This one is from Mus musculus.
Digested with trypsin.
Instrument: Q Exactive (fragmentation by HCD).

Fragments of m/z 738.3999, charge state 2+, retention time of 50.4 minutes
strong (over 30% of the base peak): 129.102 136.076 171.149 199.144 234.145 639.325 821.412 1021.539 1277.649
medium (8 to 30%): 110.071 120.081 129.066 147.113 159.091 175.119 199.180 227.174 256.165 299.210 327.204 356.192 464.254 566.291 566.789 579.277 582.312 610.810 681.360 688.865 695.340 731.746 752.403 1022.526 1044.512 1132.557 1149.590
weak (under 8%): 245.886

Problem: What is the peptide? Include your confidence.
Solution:
1. VVGAQSLK(+114.04)DMVSK, 99%

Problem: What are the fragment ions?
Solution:
129.066 int GA
129.102 y1-H2O
147.113 y1
171.149 a2
199.144 b2
234.145 y2
256.165 b3
299.210 a4
327.204 b4
356.192 int VGAQ
464.254 y4
566.291 y9-H2O^2+
566.789 y9-NH3^2+
579.277 y5
610.810 y10^2+
639.325 y11^2+
688.865 y12^2+
821.412 y6
1021.539 y8
1132.557 y9-NH3
1149.590 y9
1277.649 y11